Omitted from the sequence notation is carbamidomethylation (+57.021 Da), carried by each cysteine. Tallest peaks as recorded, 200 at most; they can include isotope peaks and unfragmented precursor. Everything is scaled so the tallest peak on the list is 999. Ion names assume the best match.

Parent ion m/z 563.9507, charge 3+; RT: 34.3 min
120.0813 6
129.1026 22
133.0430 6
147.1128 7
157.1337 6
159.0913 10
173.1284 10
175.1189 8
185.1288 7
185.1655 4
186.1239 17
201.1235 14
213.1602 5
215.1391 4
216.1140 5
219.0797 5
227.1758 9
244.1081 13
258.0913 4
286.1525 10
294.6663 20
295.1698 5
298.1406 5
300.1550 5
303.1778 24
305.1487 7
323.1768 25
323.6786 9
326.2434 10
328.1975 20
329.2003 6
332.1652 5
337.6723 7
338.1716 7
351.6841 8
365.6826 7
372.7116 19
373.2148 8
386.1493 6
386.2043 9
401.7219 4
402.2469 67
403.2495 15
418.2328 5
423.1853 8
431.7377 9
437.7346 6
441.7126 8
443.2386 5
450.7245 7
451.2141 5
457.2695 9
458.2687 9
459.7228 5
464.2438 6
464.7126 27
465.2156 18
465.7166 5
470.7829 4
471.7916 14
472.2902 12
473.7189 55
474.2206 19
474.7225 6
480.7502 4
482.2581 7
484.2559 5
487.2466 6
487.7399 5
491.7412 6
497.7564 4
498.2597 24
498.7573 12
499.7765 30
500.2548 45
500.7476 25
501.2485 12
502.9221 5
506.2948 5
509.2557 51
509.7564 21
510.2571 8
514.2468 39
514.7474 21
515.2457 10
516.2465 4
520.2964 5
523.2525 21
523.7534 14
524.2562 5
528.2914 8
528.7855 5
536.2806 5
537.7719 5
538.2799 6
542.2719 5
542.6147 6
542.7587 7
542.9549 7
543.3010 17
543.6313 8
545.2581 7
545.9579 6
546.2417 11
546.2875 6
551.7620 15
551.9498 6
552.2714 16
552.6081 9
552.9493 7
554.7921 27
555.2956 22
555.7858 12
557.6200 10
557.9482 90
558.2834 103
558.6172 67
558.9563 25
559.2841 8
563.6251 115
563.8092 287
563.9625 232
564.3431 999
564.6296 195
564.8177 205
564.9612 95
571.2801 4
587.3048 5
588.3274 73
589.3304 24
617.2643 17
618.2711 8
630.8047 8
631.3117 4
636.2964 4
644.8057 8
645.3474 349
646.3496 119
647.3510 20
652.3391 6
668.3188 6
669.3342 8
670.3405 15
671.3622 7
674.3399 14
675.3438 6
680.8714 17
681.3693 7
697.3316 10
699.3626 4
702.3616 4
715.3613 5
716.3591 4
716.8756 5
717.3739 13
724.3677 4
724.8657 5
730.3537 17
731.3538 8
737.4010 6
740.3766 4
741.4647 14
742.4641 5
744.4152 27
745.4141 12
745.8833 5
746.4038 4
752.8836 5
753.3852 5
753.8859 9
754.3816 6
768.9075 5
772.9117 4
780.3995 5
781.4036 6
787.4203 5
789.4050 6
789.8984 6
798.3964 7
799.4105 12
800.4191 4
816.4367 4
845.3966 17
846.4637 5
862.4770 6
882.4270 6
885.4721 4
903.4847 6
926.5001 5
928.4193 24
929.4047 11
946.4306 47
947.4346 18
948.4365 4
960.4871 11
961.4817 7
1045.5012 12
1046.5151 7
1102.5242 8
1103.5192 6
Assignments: y1 (175.1189) | y2 (303.1778) | y3 (402.2469) | y4 (588.3274) | y4^2 (294.6663) | y5 (645.3474) | y5^2 (323.1768) | y6 (744.4152) | y6^2 (372.7116) | y8 (960.4871) | y8^2 (480.7502) | b2 (186.1239) | b4 (386.2043) | b7 (730.3537) | b7^2 (365.6826) | b9 (946.4306) | b9^2 (473.7189) | b10 (1045.5012) | b10^2 (523.2525) | b11 (1102.5242) | b11^2 (551.7620) | b12^2 (644.8057) | y2-NH3 (286.1525) | y9-H2O^2 (528.2914) | b3-NH3 (298.1406) | b9-H2O (928.4193) | b9-NH3 (929.4047) | b9-H2O^2 (464.7126) | b10-H2O^2 (514.2468) | b11-H2O^2 (542.7587) | b12-NH3^2 (636.2964) | a7 (702.3616) | precursor-H2O^3 (557.9482) | internal AL-CO (157.1337) | internal TV-CO (173.1284) | internal AL (185.1288) | internal TV (201.1235) | internal GW-CO (216.1140) | internal GW (244.1081) | internal ALD (300.1550) | imm(C(cam)) (133.0430) | imm(W) (159.0913) | y4^2 13C (295.1698) | y5^2 13C (323.6786) | y6^2 13C (373.2148) | y3 13C (403.2495) | b9-H2O^2 13C (465.2156) | b9-H2O^2 13C2 (465.7166) | b9^2 13C (474.2206) | b9^2 13C2 (474.7225) | b10-H2O^2 13C (514.7474) | b10-H2O^2 13C2 (515.2457) | b10^2 13C (523.7534) | b10^2 13C2 (524.2562) | precursor-H2O^3 13C (558.2834) | precursor-H2O^3 13C2 (558.6172) | precursor-H2O^3 13C3 (558.9563) | y4 13C (589.3304) | y5 13C (646.3496) | y5 13C2 (647.3510) | b7 13C (731.3538) | y6 13C (745.4141) | b9 13C (947.4346) | b9 13C2 (948.4365) | b11 13C (1103.5192)
Putative IDs:
- GKEACALDTVGWVQR | 99%
Modifications: only the fixed ones; Share of listed intensity explained: 34%; Measured neutral mass: 1688.830 Da; Stretches of unproven order: G1-K2, E3-A4, C5-L7, D8-T9

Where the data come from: Acquired with HCD fragmentation. Source: synthetic peptides.